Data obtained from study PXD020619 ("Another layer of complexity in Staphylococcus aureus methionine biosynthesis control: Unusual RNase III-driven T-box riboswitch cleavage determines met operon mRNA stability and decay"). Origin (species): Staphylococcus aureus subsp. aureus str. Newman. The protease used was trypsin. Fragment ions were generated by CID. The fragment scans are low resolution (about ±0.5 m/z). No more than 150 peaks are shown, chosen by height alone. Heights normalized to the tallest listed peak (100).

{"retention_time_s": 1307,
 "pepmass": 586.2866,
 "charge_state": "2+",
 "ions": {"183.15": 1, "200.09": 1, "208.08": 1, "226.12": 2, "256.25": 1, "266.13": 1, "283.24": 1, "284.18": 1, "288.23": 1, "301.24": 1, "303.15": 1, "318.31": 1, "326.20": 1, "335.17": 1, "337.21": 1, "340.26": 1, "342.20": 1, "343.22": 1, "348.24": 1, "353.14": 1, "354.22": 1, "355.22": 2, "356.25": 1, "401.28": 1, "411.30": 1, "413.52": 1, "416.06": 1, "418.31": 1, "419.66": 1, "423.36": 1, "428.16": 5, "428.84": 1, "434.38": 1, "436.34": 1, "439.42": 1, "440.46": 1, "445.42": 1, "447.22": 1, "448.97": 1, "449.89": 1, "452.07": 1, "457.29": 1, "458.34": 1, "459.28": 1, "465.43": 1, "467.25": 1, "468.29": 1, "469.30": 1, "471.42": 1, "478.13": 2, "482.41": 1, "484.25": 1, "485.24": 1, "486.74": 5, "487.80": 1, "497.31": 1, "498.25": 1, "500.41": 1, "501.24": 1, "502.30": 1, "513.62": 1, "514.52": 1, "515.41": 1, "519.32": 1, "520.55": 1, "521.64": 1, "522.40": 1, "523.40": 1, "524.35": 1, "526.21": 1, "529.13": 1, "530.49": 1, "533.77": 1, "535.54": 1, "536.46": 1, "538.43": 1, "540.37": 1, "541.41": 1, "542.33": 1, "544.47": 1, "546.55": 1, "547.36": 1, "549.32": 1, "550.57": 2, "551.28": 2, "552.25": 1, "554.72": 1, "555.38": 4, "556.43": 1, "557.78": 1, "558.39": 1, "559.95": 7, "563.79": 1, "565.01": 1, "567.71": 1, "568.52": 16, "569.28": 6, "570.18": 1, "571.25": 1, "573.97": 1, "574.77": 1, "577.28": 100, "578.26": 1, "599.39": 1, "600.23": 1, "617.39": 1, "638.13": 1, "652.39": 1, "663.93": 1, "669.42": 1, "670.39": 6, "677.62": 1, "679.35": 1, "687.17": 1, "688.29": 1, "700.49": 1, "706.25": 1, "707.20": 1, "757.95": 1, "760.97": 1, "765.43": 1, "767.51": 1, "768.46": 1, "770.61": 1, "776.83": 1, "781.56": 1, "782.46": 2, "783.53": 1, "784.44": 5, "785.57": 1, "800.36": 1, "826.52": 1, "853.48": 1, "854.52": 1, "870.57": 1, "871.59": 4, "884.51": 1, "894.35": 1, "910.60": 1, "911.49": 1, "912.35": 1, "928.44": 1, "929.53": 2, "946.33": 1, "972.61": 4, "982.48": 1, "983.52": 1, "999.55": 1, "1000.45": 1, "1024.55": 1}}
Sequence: QATSNDSLEAK[Label:13C(6)15N(2)] (99%)
Modifications: a heavy SILAC label on K11; Chemical formula: C40[13C]6H78N12[15N]2O21; Monoisotopic mass: 1170.5608 Da; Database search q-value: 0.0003; Protein match: Uncharacterized protein SAV0385 (SAV0385, P60854); Residues: 277-287; Neutral mass: 1170.559 Da; Residues the ladder does not order: Q1-A2, S7-L8, A10-K11
Fragment ions:
* 226.12 = y2
* 355.22 = y3
* 356.25 = y3 iso1
* 486.74 = y9^2+
* 555.38 = y5
* 556.43 = y5 iso1
* 577.28 = precursor-H2O^2+
* 670.39 = y6
* 784.44 = y7
* 785.57 = y7 iso1
* 871.59 = y8
* 929.53 = b9-NH3
* 972.61 = y9